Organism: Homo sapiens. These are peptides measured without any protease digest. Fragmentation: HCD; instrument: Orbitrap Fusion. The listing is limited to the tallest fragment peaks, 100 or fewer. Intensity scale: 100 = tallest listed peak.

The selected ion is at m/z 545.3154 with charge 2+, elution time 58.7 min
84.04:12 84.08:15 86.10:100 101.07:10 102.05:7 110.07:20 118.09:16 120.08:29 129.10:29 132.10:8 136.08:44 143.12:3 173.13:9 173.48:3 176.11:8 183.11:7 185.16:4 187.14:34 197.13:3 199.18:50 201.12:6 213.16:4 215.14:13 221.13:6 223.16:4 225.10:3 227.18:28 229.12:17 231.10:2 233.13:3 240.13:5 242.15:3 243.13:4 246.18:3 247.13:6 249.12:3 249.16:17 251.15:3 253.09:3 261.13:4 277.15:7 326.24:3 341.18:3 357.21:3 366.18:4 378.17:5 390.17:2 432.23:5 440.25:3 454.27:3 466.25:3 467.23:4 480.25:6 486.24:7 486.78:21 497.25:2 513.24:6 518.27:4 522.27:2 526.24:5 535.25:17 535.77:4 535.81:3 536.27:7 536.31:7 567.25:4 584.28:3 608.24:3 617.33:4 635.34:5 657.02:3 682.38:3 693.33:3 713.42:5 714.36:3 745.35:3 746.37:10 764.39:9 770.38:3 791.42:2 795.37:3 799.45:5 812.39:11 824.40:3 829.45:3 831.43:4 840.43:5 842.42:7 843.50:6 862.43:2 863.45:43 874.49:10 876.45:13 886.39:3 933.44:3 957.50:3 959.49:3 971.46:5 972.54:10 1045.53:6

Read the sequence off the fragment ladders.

The precursor ion (m/z 545.3154, charge 2+) has a neutral mass of 1088.616 Da.

Here is the y series, read from the C-terminus and starting from water plus a proton (19.018):
y1 118.09: +99.07 = V
y2 247.13: +129.04 = E
y ion 635.34: +388.21 = a gap of unknown composition
y ion 764.39: +129.05 = E
y ion 863.45: +99.06 = V
From the final y ion to the whole peptide (MH+): 226.17 = tentatively L/I + L/I

From a start of one proton (1.007), the b ions read from the N-terminal end:
b2 227.18: +226.17 = tentatively L/I + L/I
b3 326.24: +99.06 = V
b ion 843.50: +517.26 = a gap of unknown composition
b ion 972.54: +129.04 = E
Delta mass, final b ion to full peptide (MH+ minus water): 99.07 = V

Sequence with mass gaps: [226.17 Da]VE[388.21 Da]EV.

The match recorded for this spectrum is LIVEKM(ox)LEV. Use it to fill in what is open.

Gap 226.17 -> LI (226.168)
Gap 388.21 -> KM(ox)L (388.214)
The peptide's calculated mass is 1088.615 Da.

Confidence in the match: confident
Identified fragments: Imm-E-H2O 84.04, Imm-K-NH3 84.08, Imm-L/I 86.10, Imm-E 102.05, y(1) 118.09, a(2) 199.18, b(2) 227.18, y(2)-H2O 229.12, y(2) 247.13, b(3) 326.24, int VEK 357.21, int M(ox)LE 390.17, y(7)++ 432.23, b(8)++ 486.78, int EKM(ox)L 518.27, precursor-H2O++ 536.31, y(5)-H2O 617.33, y(5) 635.34, y(6)-H2O 746.37, y(6) 764.39, y(7)-CH4SO 799.45, b(7) 843.50, y(7) 863.45, b(8) 972.54